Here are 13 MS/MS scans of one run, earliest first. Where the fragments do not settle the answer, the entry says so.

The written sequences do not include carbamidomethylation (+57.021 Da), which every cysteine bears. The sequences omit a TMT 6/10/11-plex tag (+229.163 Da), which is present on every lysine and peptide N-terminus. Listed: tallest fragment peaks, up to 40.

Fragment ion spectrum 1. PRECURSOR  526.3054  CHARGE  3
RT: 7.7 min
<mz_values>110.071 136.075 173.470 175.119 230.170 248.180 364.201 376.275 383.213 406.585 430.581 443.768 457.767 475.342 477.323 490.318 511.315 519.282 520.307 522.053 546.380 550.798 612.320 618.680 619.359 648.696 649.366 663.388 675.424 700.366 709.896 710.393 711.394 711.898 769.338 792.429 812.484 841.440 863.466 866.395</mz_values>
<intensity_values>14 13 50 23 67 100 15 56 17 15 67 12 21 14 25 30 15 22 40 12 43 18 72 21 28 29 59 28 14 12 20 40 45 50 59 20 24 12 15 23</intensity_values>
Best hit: RVQTAEGETK (confidence 85%)
Mods: only the fixed ones
Calculated mass: 1575.8986 Da
Cleavages seen: 5 of 9
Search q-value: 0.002
Observed mass: 1575.894 Da
Matched peaks:
* 230.170 = cleaved tag
* 376.275 = y1
* 457.767 = b6++
* 477.323 = y2
* 520.307 = precursor-H2O+++
* 550.798 = b8++
* 663.388 = y4
* 792.429 = y5
* 863.466 = y6

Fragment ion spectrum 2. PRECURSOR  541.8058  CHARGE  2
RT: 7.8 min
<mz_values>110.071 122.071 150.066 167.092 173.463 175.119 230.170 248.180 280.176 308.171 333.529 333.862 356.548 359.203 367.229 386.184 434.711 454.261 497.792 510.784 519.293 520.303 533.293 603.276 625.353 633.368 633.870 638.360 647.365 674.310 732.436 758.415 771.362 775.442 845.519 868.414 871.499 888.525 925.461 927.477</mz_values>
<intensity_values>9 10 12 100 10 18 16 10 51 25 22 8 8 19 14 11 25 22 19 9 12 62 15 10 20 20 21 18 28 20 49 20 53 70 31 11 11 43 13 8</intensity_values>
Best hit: no reliable match
Observed mass: 1081.597 Da
Some peaks fit a peptide that may have been co-isolated: HSPPPRPPPTPPAEDSPR/4 at m/z 541.04, with y1 175.119, y3 359.203, b2 454.261, y5 603.276, y6 674.310, y7 771.362, y8 868.414

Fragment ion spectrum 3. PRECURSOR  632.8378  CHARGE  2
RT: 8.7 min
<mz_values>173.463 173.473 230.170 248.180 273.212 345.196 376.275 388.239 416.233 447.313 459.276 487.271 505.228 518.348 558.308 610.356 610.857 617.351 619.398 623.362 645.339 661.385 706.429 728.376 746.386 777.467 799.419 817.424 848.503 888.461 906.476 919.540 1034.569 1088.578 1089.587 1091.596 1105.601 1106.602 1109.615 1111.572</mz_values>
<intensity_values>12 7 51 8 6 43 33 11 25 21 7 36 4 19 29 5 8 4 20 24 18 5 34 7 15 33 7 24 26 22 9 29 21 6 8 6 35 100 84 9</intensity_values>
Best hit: DCVNGNK (confidence 60%)
Observed mass: 1263.661 Da
Matched peaks:
* 230.170 = cleaved tag
* 345.196 = b1
* 376.275 = y1
* 505.228 = b2
* 661.385 = y4

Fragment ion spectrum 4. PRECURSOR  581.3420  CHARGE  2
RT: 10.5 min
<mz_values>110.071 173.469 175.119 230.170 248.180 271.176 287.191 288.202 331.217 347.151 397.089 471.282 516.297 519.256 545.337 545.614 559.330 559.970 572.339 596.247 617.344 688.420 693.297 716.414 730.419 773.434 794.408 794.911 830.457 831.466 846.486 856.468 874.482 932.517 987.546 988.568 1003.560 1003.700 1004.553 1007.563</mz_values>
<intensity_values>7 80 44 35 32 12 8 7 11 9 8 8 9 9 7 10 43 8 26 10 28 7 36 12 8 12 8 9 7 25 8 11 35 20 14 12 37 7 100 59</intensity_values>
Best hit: TTGQVGTIR (confidence 95%)
Mods: only the fixed ones
Calculated mass: 1160.6716 Da
Cleavages seen: 7 of 8
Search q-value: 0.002
Observed mass: 1160.669 Da
Matched peaks:
* 175.119 = y1
* 230.170 = cleaved tag
* 271.176 = y2-NH3
* 288.202 = y2
* 331.217 = b1
* 545.337 = y5
* 572.339 = precursor-H2O++
* 617.344 = b4
* 688.420 = a5
* 716.414 = b5
* 730.419 = y7
* 773.434 = b6
* 831.466 = y8
* 846.486 = a7
* 856.468 = b7-H2O
* 874.482 = b7

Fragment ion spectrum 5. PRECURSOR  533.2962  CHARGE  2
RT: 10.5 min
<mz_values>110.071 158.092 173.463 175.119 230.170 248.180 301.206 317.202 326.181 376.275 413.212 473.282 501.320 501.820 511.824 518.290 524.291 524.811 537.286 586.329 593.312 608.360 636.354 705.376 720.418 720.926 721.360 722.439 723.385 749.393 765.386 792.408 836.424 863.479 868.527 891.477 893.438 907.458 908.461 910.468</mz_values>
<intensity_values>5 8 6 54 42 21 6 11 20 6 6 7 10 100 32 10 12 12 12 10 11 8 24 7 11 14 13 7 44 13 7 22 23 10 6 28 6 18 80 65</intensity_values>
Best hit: SYGVSPAR (confidence 95%)
Mods: only the fixed ones
Calculated mass: 1064.5817 Da
Cleavages seen: 6 of 7
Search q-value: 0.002
Observed mass: 1064.578 Da
Matched peaks:
* 158.092 = y1-NH3
* 175.119 = y1
* 230.170 = cleaved tag
* 317.202 = b1
* 326.181 = y3-NH3
* 413.212 = y4-NH3
* 524.291 = precursor-H2O++
* 537.286 = b3
* 586.329 = y6
* 608.360 = a4
* 636.354 = b4
* 705.376 = b5-H2O
* 723.385 = b5
* 749.393 = y7
* 863.479 = a7
* 891.477 = b7

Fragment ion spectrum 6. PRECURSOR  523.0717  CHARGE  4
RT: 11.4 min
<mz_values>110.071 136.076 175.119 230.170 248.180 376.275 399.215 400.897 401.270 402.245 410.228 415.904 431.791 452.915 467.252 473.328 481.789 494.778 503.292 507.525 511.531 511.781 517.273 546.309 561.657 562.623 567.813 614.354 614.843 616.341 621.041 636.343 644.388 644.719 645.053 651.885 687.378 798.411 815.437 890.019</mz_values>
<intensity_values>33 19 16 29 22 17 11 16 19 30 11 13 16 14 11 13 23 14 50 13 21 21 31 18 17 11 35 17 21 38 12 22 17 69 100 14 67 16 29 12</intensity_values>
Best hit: EAKPEVDKEK (confidence 40%)
Observed mass: 2088.258 Da
Matched peaks:
* 230.170 = cleaved tag
* 376.275 = y1
* 431.791 = y3++
* 614.354 = b7++
* 651.885 = y7++

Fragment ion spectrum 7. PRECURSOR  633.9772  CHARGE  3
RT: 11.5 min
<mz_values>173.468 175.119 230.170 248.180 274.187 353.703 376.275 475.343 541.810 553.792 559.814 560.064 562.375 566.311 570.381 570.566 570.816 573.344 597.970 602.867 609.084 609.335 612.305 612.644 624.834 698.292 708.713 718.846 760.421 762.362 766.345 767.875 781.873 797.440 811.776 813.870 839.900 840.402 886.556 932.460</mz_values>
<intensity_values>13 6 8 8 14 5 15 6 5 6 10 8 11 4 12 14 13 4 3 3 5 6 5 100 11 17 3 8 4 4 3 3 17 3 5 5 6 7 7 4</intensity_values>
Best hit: M[Oxidation]SGGGAGSTGADRFEVR (confidence 80%)
Observed mass: 1898.910 Da
Matched peaks:
* 175.119 = y1
* 230.170 = cleaved tag
* 274.187 = y2
* 353.703 = y5++
* 612.644 = precursor-CH4SO+++
* 718.846 = y15++
* 762.362 = y16++
* 813.870 = b15++
* 932.460 = y8-NH3

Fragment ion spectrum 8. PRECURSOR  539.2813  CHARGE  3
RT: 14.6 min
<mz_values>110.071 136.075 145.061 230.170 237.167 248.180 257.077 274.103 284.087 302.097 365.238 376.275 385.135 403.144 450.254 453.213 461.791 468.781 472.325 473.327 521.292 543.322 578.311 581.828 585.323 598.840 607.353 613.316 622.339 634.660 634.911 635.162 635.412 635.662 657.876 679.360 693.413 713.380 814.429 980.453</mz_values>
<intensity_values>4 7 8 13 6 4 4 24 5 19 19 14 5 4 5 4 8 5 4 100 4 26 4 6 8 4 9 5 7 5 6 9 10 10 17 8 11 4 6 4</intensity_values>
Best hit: unknown
Observed mass: 1614.822 Da

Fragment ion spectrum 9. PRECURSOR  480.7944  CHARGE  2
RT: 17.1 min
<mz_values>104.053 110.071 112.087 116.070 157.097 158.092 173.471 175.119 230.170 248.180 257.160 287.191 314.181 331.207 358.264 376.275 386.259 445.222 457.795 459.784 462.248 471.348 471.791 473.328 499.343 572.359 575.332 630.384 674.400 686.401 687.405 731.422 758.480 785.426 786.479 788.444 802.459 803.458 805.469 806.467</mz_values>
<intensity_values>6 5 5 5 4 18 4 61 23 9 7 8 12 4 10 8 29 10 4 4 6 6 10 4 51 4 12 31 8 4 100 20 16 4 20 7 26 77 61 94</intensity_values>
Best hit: GVIMGVR (confidence 95%)
Mods: only the fixed ones
Calculated mass: 959.5789 Da
Cleavages seen: 6 of 6
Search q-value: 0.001
Observed mass: 959.574 Da
Matched peaks:
* 104.053 = imm. M
* 112.087 = imm. R-NH3
* 157.097 = internal-GV
* 158.092 = y1-NH3
* 175.119 = y1
* 230.170 = cleaved tag
* 257.160 = y2-NH3
* 287.191 = b1
* 314.181 = y3-NH3
* 331.207 = y3
* 358.264 = a2
* 386.259 = b2
* 445.222 = y4-NH3
* 462.248 = y4
* 471.348 = a3
* 471.791 = precursor-H2O++
* 499.343 = b3
* 575.332 = y5
* 630.384 = b4
* 674.400 = y6
* 687.405 = b5
* 758.480 = a6
* 786.479 = b6

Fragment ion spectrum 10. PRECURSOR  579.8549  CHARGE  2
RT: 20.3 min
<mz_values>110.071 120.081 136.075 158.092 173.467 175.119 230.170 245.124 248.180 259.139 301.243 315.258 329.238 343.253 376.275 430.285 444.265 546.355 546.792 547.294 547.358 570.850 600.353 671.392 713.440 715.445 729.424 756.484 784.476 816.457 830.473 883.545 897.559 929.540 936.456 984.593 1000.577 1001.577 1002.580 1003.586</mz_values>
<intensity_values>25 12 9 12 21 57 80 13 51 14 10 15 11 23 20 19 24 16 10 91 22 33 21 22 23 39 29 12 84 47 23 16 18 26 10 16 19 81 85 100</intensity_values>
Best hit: LSPSGLISR (confidence 90%)
Mods: only the fixed ones
Calculated mass: 1157.6971 Da
Cleavages seen: 6 of 8
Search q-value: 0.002
Observed mass: 1157.695 Da
Matched peaks:
* 158.092 = y1-NH3
* 175.119 = y1
* 230.170 = cleaved tag
* 245.124 = y2-NH3
* 315.258 = a1
* 343.253 = b1
* 430.285 = b2
* 570.850 = precursor-H2O++
* 671.392 = b5
* 729.424 = y7
* 756.484 = a6
* 784.476 = b6
* 816.457 = y8
* 897.559 = b7
* 984.593 = b8

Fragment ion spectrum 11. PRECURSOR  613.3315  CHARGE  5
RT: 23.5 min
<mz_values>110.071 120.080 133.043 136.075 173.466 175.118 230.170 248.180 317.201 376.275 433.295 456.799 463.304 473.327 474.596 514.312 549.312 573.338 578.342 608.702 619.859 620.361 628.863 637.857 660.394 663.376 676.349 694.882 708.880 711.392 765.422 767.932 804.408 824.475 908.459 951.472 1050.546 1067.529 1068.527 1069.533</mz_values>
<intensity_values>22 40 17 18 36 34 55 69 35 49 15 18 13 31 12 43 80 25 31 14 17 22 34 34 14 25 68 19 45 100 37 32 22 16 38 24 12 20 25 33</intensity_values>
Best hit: no reliable match
Observed mass: 3061.621 Da

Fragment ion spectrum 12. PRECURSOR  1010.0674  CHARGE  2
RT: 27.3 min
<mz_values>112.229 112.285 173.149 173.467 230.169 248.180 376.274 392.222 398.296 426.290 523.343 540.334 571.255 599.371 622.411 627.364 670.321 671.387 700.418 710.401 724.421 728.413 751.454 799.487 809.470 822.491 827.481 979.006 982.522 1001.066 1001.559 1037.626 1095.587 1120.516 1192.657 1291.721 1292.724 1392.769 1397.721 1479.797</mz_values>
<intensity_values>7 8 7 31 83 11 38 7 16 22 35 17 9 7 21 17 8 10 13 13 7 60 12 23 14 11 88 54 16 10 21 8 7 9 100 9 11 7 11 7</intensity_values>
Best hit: unidentified
Observed mass: 2018.120 Da

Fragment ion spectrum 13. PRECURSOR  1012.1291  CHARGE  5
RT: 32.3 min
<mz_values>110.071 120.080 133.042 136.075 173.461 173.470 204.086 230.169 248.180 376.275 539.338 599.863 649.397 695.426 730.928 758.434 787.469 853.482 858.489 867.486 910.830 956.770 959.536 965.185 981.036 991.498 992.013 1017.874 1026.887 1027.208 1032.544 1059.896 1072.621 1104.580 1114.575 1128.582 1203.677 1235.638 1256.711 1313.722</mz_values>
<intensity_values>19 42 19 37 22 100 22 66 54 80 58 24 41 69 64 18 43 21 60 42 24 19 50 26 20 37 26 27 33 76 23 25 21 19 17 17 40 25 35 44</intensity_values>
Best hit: GKLPEGASVYLCPATLRPETMYGQVCCFVGPSLTYGVYK (confidence 90%)
Mods: only the fixed ones
Calculated mass: 5055.5979 Da
Cleavages seen: 16 of 38
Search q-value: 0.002
Observed mass: 5055.609 Da
Matched peaks:
* 120.080 = imm. F
* 133.042 = imm. C(cam)
* 136.075 = imm. Y
* 230.169 = cleaved tag
* 376.275 = y1
* 539.338 = y2
* 599.863 = b8++
* 649.397 = b9++
* 695.426 = y4
* 730.928 = b10++
* 787.469 = b11++
* 858.489 = y5
* 867.486 = b12++
* 910.830 = b21+++
* 959.536 = y6
* 965.185 = b22+++
* 1059.896 = b25+++
* 1072.621 = y7
* 1256.711 = y9
* 1313.722 = y10

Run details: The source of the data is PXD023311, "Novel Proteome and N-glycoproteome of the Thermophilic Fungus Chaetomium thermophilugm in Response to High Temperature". The sample was sourced from Thermochaetoides thermophila. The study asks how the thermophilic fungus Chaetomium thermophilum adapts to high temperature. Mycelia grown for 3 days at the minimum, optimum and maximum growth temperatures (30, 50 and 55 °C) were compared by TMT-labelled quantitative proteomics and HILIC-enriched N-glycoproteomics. Sample details: strain: CGMCC 3.17990; material: mycelium; medium: CCM medium; time: 3 days growth; temperature: 30, 50 and 55 °C mixed in one TMT set; fraction: 13. Cleaved with trypsin. For these measurements the instrument was Q Exactive Plus and fragmentation was done by HCD.